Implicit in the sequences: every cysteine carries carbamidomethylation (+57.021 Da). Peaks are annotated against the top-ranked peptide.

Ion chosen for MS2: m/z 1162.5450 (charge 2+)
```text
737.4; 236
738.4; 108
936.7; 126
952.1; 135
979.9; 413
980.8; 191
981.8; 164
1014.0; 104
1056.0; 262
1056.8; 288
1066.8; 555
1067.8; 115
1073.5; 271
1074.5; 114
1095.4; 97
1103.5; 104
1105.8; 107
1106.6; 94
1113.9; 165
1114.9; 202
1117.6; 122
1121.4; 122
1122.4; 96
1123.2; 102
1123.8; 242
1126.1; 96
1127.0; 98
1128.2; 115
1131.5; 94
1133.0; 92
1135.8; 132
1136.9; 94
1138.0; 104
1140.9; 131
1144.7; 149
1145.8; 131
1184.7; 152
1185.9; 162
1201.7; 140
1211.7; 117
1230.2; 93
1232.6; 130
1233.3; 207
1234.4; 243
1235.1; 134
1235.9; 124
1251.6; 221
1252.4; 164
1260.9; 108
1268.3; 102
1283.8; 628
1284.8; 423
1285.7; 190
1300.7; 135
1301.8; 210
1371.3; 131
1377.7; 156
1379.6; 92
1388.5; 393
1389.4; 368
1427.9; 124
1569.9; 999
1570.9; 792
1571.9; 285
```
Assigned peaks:
737.4 → b8-18
738.4 → b8-18 M+1
1073.5 → y11
1074.5 → y11 M+1
1201.7 → y12
1251.6 → b13
1252.4 → b13 M+1
1300.7 → y13
1379.6 → b15
1569.9 → y16
1570.9 → y16 M+1
Leading candidate: GAYAFGGMPTAVQGADEAAALAER
Confidence: fairly high
PTMs: none; Calculated monoisotopic mass: 2323.0903 Da; Backbone bonds with an ion: 5 of 23; Measured neutral mass: 2323.075 Da; Order taken from the database: G1-M8, P9-A11, G14-A15, D16-R24

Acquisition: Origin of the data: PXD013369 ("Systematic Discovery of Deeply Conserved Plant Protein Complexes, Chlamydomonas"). Sample organism: Chlamydomonas reinhardtii. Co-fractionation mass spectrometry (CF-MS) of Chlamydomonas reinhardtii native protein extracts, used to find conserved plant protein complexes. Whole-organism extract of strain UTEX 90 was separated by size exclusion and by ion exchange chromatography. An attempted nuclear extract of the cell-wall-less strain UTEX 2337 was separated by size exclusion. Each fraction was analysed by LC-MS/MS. Proteins were digested with trypsin. The fragment scans are low resolution (about ±0.5 m/z).